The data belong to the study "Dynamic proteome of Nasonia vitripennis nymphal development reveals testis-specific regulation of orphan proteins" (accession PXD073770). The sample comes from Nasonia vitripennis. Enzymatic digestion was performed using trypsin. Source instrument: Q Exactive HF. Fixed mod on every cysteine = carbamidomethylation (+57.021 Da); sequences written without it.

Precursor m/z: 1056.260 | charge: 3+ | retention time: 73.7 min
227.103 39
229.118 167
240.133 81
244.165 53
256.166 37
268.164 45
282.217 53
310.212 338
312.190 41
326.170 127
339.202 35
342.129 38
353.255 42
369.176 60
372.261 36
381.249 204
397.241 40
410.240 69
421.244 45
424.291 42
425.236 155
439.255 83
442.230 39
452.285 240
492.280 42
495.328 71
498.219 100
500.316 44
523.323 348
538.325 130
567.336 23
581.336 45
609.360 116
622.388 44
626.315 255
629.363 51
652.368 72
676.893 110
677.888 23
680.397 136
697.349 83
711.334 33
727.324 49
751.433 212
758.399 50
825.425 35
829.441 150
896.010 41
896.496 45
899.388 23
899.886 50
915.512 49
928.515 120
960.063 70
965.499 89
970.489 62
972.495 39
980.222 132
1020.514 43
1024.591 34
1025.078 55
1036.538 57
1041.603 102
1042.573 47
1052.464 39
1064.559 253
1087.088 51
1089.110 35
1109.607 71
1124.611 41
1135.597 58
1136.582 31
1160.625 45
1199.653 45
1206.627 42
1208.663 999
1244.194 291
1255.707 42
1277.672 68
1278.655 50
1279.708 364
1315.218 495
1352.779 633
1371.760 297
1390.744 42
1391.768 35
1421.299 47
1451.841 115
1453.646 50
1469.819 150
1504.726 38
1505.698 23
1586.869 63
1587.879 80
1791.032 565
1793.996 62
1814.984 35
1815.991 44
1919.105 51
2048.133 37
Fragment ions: internal EP at 227.10 | b(2) at 229.12 | internal AAP at 240.13 | y(2) at 244.17 | internal IAA at 256.17 | internal PVI at 310.21 | internal PTL at 312.19 | b(3) at 326.17 | internal PAAE at 369.18 | y(3) at 372.26 | internal PVIA at 381.25 | a(4) at 397.24 | b(4) at 425.24 | internal EPVI at 439.26 | internal PVIAA at 452.29 | internal PAAEE at 498.22 | y(4) at 500.32 | internal PVIAAA at 523.32 | b(5) at 538.33 | b(6) at 609.36 | internal PAAEEK at 626.32 | y(5) at 629.36 | y(12) 2+ at 676.89 | b(7) at 680.40 | b(8) at 751.43 | y(6) at 758.40 | y(7) at 829.44 | y(16) 2+ at 896.01 | y(8) at 928.52 | y(17) 2+ at 960.06 | y(28) 3+ at 980.22 | y(18) 2+ at 1024.59 | y(9) at 1041.60 | y(19) 2+ at 1089.11 | y(20) 2+ at 1124.61 | y(22)-H2O 2+ at 1199.65 | y(22) 2+ at 1208.66 | y(23) 2+ at 1244.19 | y(11) at 1255.71 | y(24) 2+ at 1279.71 | y(25) 2+ at 1315.22 | y(12) at 1352.78 | y(26) 2+ at 1371.76 | y(27) 2+ at 1421.30 | y(13) at 1451.84 | y(28) 2+ at 1469.82 | y(16) at 1791.03 | b(18) at 1814.98 | b(18) iso1 at 1815.99 | y(17) at 1919.11 | y(18) at 2048.13
ID: VEPVIAAAPAAEEKPEIVPTLLVAEEQKPK
Conf.: 0.99
Modified residues: none
Chemical formula: C144H240N34O45
Monoisotopic mass: 3165.7537 Da
Explained intensity: 76%
Protein match: Uncharacterized protein (A0A7M7IMA8)
Measured neutral mass: 3165.758 Da
Residues the ladder does not order: V1-E2, P9-A10, P15-I17, T20-L21, P29-K30